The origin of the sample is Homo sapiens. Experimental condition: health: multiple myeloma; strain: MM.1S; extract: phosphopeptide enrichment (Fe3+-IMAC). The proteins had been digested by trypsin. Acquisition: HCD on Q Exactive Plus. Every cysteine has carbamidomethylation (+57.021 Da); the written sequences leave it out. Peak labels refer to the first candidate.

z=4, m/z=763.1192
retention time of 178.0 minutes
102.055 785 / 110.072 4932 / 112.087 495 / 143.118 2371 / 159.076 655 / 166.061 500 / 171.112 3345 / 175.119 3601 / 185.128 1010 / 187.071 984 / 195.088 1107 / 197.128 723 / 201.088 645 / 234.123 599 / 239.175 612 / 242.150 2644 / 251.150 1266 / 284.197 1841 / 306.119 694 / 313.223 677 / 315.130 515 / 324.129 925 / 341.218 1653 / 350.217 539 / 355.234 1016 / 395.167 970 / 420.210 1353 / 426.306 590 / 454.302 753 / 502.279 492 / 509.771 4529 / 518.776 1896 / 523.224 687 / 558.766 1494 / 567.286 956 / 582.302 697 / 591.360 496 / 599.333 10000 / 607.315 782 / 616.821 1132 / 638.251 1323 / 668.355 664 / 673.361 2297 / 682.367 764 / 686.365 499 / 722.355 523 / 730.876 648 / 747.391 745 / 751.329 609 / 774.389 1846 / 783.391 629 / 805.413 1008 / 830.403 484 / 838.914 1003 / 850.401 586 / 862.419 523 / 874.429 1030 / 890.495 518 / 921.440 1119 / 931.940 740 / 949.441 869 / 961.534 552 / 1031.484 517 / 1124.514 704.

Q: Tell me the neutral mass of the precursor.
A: 3048.448 Da. Working: subtract the proton mass 1.00728 from the m/z, then multiply by 4.

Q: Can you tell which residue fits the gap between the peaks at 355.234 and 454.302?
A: Gap: 99.068 | Match: valine (V) | Residue mass: 99.068

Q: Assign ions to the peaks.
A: y1 +R 175.119, y4 +PMV 502.279, y5 +P 599.333, y12^2 722.355, b2 +LG 171.112, b3 +I 284.197, b4 +A 355.234, b5 +V 454.302, y5-NH3 582.302, y6-H3PO4 668.355, y7-H3PO4 805.413, y9-H3PO4^2 509.771, y10-H3PO4^2 567.286, y11-H3PO4^2 616.821, y12-H3PO4^2 673.361, y13-H3PO4^2 730.876, y14-H3PO4^2 774.389, y15-H3PO4^2 838.914, y16-H3PO4^2 874.429, y17-H3PO4^2 931.940, y19-H3PO4^2 1031.484, y21-H3PO4^2 1124.514, a2 143.118, a5 426.306, int(GE-CO) 159.076, int(IA) 185.128, int(GE) 187.071, int(HG) 195.088, int(EA) 201.088, int(GIA) 242.150, int(IH) 251.150, int(HGE-H2O) 306.119, int(AQD) 315.130, int(HGE) 324.129, int(GIAV) 341.218, int(VIH) 350.217, int(HGEA) 395.167, Imm-E 102.055, Imm-H 110.072, Imm-R-NH3 112.087

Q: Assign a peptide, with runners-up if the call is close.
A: LGIAVIHGEAQDAESDLVDGRHS(ph)PPMVR
Confidence in the match: 99%

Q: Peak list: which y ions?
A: y1, y4, y5 and y12.

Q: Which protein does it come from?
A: Phosphoribosyl pyrophosphate synthase-associated protein 2 (PRPSAP2, O60256), residues 205 to 232.